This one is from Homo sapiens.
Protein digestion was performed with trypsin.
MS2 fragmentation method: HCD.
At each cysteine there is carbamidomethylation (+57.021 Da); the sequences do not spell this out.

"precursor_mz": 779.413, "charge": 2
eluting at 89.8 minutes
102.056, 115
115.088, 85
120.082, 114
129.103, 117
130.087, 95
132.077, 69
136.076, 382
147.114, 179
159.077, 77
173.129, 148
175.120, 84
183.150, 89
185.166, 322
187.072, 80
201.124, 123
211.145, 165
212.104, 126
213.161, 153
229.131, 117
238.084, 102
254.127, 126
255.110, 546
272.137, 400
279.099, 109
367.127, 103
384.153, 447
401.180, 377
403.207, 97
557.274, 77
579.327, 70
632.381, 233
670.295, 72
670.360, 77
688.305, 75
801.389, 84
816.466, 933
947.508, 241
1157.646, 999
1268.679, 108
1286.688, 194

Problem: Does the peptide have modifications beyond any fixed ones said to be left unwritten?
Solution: Yes, it has citrullination on R2.

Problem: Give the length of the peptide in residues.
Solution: 13 amino acid residues.

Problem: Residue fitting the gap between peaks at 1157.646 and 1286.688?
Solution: The residue mass of glutamate (E) is 129.043, which matches the gap of 129.042.

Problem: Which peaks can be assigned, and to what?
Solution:
1157.646: y10
816.466: y7
255.110: b2-NH3
384.153: b3-NH3
272.137: b2
401.180: b3
947.508: y8
632.381: y5
1286.688: y11
147.114: y1
211.145: int(PL)
254.127: b2-H2O
129.103: y1-H2O
102.056: Imm-E
120.082: Imm-F
1268.679: y11-H2O
130.087: y1-NH3
183.150: int(PL-CO)
557.274: int(PSPQF)
670.360: int(PSPQFI)
579.327: y10²⁺

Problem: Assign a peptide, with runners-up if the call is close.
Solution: NR[+0.9840]EPLMPSPQFIK
Estimated probability: 0.99